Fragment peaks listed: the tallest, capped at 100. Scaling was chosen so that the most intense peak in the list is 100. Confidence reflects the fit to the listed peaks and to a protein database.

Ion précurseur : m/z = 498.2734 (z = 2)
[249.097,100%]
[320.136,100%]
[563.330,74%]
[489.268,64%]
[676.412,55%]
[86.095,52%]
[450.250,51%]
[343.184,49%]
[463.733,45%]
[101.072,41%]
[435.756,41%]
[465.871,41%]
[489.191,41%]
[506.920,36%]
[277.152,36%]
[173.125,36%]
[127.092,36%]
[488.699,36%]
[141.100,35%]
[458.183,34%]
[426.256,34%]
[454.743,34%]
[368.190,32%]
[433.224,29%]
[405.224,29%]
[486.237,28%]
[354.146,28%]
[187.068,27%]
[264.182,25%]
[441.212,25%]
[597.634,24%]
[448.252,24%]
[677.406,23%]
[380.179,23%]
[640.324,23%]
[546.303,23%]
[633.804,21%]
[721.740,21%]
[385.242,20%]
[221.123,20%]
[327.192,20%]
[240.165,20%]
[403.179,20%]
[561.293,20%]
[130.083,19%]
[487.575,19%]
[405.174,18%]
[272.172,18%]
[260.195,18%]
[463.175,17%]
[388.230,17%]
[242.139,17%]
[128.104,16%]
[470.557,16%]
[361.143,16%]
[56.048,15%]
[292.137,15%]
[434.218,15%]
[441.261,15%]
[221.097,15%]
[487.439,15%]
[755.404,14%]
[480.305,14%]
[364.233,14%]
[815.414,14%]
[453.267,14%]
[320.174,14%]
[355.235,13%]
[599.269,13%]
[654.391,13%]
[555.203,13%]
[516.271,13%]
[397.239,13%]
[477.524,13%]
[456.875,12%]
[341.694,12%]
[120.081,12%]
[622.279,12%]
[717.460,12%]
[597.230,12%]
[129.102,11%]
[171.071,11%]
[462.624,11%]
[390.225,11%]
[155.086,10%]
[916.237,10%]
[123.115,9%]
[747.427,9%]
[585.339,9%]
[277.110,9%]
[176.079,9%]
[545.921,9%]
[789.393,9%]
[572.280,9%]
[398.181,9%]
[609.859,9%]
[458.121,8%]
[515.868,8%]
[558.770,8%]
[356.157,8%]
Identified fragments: 450.25 -> y3 +QFR; 563.33 -> y4 +I; 676.41 -> y5 +I; 249.10 -> b2 +(pyro)-QH; 320.14 -> b3 +A; 433.22 -> b4 +I; 546.30 -> b5 +I; 292.14 -> a3; 405.22 -> a4; 489.27 -> p-H2O^2; 355.24 -> int(IIQ); 86.10 -> immonium L/I; 101.07 -> immonium Q; 120.08 -> immonium F
Best match: (pyro)-QHAIIQFR
Assignment confidence: 0.85
Lower-ranked matches: n/a
Formula: C46H70N14O11 | Error: -2.6 ppm | Intensity explained: 28% | Backbone bonds with an ion: 4 of 7 | Measured neutral mass: 994.532 Da

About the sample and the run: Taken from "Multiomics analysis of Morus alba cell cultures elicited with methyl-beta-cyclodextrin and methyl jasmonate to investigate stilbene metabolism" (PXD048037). The sample under study is from Morus alba. Lyophilized cells washed, phenol protein extraction, methanol/ammonium acetate precipitation, trypsin digestion, C18 cleanup; Agilent 1290 UHPLC with AdvanceBio Peptide mapping column, 3-40% ACN gradient, 6550 iFunnel Q-TOF, Auto MS/MS top 20, label-free. The sample: material: suspension culture cells; extract: total protein, phenol extraction, tryptic digest. Peptides were produced with trypsin as the protease. Instrument: 6550 iFunnel Q-TOF LC/MS, CID.